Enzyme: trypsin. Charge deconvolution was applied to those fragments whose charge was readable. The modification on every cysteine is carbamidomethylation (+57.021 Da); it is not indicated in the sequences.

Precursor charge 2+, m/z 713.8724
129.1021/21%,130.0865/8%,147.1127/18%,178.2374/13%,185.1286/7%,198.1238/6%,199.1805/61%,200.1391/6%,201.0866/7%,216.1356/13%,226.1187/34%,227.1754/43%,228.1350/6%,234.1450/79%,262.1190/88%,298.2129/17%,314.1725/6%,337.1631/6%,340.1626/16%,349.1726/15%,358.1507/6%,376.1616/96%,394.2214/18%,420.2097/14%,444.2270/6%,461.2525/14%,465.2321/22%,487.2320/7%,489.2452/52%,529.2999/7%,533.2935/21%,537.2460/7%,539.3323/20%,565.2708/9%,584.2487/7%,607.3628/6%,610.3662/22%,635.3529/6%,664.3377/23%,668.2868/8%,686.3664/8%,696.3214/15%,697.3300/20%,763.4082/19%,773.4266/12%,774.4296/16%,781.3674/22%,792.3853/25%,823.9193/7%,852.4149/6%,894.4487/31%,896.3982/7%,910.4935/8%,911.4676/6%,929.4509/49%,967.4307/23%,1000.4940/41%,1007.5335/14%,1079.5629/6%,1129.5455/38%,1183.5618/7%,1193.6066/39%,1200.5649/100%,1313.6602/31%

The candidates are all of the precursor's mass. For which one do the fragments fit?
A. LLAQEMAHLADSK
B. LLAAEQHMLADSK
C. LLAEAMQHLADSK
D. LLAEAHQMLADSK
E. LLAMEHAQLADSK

Answer: D, LLAEAHQMLADSK. Matched b and y ions stand at 15 for A, 18 for B, 17 for C, 21 for D and 14 for E.

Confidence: confident
Interpreted peaks: 129.1021 y1-H2O | 130.0865 y1-NH3 | 147.1127 y1 | 185.1286 int LA | 199.1805 a2 | 201.0866 int AE | 216.1356 y2-H2O | 227.1754 b2 | 234.1450 y2 | 298.2129 b3 | 314.1725 int LAE | 337.1631 int AHQ | 349.1726 y3 | 420.2097 y4 | 444.2270 int QMLA | 465.2321 y8++ | 533.2935 y5 | 565.2708 y10++ | 635.3529 b6 | 664.3377 y6 | 763.4082 b7 | 792.3853 y7 | 894.4487 b8 | 929.4509 y8 | 1000.4940 y9 | 1007.5335 b9 | 1129.5455 y10 | 1193.6066 b11 | 1200.5649 y11 | 1313.6602 y12